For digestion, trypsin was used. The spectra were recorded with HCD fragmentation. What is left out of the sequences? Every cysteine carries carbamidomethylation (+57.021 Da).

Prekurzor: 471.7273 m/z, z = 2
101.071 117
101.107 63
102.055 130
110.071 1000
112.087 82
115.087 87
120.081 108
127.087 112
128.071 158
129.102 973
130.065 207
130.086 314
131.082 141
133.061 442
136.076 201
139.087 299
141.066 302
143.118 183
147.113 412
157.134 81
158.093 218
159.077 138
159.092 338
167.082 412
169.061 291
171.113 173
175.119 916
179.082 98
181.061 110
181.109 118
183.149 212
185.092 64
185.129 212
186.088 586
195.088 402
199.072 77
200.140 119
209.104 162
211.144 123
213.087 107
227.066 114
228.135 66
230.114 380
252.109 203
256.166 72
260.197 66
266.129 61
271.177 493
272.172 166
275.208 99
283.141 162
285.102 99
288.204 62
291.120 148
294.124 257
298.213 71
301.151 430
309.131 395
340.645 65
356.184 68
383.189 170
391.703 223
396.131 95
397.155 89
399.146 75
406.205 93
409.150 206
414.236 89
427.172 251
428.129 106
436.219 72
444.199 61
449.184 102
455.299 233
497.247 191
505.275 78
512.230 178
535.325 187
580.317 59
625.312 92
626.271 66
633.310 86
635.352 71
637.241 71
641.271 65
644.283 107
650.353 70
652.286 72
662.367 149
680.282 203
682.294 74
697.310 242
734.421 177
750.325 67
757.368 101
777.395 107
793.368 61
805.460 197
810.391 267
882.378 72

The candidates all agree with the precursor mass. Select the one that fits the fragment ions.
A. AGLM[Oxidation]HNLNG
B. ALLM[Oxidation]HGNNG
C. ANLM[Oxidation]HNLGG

Final answer: C, ANLM[Oxidation]HNLGG. Matches (b and y ions) = 0 for A, 2 for B and 7 for C.

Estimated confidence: 99%
What each peak is:
133.061: y2
497.247: y5
644.283: y6
757.368: y7
186.088: b2
697.310: b6
810.391: b7
228.135: y3-H2O
169.061: b2-NH3
633.310: b6-CH4SO
680.282: b6-NH3
340.645: b6-NH3++
793.368: b7-NH3
158.093: a2
271.177: a3
399.146: int. M[Oxidation]HN
512.230: int. NLM[Oxidation]H
110.071: immonium H